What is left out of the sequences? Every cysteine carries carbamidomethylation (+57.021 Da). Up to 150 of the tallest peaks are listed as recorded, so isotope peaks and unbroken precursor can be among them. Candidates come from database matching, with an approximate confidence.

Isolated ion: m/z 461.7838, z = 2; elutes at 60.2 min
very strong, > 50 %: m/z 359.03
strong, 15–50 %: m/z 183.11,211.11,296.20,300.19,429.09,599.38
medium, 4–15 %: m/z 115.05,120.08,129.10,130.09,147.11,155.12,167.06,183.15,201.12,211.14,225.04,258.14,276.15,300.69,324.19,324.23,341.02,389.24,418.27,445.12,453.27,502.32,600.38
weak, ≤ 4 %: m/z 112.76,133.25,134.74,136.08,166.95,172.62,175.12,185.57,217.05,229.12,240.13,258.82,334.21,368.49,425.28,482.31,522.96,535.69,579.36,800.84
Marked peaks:
y1-H2O 129.10
y1-NH3 130.09
y1 147.11
y2-H2O 258.14
y2 276.15
a3 296.20
y5 2+ 300.19
y5 2+ isotope 300.69
b3 324.19
PLL internal 324.23
y3 389.24
precursor-NH3 2+ 453.27
y4 502.32
y5 599.38
y5 isotope 600.38
Interpretation: (-17.03)-QIVPLLEK (50%); else (-17.03)-QLVPILEK (50%)
Mass alone cannot separate the I and L versions.

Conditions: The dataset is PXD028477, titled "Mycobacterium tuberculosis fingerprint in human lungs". Organisms in this study: Homo sapiens and Mycobacterium tuberculosis H37Rv. Cleavage enzyme: trypsin. The spectra were recorded on Q Exactive HF-X.